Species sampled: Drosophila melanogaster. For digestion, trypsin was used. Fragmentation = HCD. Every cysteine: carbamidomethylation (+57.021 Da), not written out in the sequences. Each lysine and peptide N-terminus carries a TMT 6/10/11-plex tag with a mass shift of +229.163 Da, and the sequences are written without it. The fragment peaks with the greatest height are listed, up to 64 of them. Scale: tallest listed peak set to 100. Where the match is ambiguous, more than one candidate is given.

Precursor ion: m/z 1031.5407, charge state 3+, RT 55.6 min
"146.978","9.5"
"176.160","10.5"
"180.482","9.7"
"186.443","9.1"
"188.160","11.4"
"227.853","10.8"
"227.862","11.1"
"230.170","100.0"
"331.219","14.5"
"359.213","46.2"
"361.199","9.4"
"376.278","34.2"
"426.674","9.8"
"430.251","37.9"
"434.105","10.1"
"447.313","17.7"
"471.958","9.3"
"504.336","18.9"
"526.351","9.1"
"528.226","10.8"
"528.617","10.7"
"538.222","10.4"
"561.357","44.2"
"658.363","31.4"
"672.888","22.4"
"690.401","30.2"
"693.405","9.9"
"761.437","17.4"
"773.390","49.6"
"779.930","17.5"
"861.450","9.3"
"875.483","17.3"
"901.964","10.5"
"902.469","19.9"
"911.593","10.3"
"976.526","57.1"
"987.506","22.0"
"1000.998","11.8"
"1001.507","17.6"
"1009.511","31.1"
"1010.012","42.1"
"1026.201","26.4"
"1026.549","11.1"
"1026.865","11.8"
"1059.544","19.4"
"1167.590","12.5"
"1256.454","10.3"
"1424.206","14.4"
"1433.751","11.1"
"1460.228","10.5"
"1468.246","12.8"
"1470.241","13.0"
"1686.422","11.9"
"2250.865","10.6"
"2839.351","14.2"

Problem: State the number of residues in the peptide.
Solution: Residues: 23.

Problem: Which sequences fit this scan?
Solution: EAIDDVNKNESETNVTNAEGGAK [0.99]

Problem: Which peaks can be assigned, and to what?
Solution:
230.170 → tag ion
331.219 → a_1
359.213 → b_1
376.278 → y_1
430.251 → b_2
447.313 → y_2
504.336 → y_3
561.357 → y_4
658.363 → b_4
690.401 → y_5
761.437 → y_6
773.390 → b_5
875.483 → y_7
901.964 → b_12^2
902.469 → b_12^2+i
976.526 → y_8
1000.998 → b_14-17^2
1001.507 → b_14-17^2+i
1009.511 → b_14^2
1010.012 → b_14^2+i

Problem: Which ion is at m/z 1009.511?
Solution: Peak at m/z 1009.511, assigned b_14^2: the first 14 residues (EAIDDVNKNESETN), charge 2+.

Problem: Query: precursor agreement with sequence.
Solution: Using the theoretical m/z of 1031.5365, one obtains an error of +4.0 ppm.

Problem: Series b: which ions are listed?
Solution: b1, b2, b4, b5, b12 and b14.

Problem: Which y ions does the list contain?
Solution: y1, y2, y3, y4, y5, y6, y7 and y8.